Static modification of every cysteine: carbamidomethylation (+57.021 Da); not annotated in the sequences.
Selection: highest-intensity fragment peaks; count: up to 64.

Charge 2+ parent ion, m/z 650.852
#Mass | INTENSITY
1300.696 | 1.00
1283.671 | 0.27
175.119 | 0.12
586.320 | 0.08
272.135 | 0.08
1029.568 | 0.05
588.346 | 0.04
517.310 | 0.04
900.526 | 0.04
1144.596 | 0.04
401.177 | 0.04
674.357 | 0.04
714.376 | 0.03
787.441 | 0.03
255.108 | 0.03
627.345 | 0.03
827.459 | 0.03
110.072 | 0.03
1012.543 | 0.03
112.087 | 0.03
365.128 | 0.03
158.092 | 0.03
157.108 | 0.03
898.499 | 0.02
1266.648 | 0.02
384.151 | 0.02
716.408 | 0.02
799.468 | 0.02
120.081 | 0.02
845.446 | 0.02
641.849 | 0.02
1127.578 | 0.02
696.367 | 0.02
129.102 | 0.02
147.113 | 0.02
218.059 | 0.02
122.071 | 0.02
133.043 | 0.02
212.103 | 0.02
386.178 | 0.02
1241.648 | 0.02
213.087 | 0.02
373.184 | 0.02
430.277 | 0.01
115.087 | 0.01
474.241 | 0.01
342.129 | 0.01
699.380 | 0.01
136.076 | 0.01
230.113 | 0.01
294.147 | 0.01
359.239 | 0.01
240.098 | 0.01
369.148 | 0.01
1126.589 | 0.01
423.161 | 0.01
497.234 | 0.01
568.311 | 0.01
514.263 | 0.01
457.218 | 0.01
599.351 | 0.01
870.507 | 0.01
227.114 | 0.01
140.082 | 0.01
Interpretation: RDEIISIANNR
Probability: 99%
Molecular formula: C53H93N19O19 | Share of listed intensity explained: 68% | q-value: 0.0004 | Measured neutral mass: 1299.689 Da
Labelled peaks:
112.09,imm. R-17
157.11,y1-18
158.09,y1-17
175.12,y1
255.11,b2-17
272.14,b2
373.18,a3
384.15,b3-17
386.18,y3-17
401.18,b3
457.22,y4-17
474.24,y4
497.23,b4-17
514.26,b4
599.35,a5
627.35,b5
641.85,prec-18^2
674.36,y6
696.37,b6-18
714.38,b6
787.44,y7
799.47,a7
827.46,b7
870.51,a8
898.50,b8
900.53,y8
1012.54,b9
1029.57,y9
1126.59,b10
1127.58,y10-17
1144.60,y10
1300.70,prec

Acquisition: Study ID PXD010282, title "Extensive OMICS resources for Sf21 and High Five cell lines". Organisms in this study: Spodoptera frugiperda and Trichoplusia ni. Sample details: strain: Sf21; material: cells; extract: tryptic peptides, high pH reversed-phase prefractionated; method: MaxQuant Andromeda peak list, HCD FTMS. Proteolysis was carried out with trypsin. Peaks come from MaxQuant's processed lists, in which most multiply charged fragments are given as 1+.